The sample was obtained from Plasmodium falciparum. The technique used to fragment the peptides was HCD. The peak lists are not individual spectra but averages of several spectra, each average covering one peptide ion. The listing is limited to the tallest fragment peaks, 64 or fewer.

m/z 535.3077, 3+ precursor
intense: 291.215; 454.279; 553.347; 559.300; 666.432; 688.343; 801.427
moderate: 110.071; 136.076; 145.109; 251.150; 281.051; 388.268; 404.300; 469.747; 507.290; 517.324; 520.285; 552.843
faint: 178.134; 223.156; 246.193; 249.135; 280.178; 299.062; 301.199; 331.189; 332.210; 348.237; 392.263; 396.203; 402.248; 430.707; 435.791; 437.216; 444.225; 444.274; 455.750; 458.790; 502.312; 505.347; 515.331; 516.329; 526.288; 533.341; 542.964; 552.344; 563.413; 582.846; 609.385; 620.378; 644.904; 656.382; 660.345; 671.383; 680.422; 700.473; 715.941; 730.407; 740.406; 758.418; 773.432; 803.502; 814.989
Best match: (itraq4)-WIDEIHLVYK(itraq4) (prob. 99%)
Mods: an iTRAQ 4-plex tag on the N-terminus and an iTRAQ 4-plex tag on K10 | Formula: C72[13C]6H118N16[15N]2O18 | Matched intensity: 67%
Annotation: 291.215 y1, 454.279 y2, 553.347 y3, 666.432 y4, 402.248 y5++, 458.790 y6++, 331.189 b1, 444.274 b2, 559.300 b3, 688.343 b4, 801.427 b5, 469.747 b6++, 526.288 b7++, 660.345 a4, 773.432 a5, 223.156 IH-CO internal, 251.150 IH internal, 110.071 imm. H, 136.076 imm. Y, 145.109 whole tag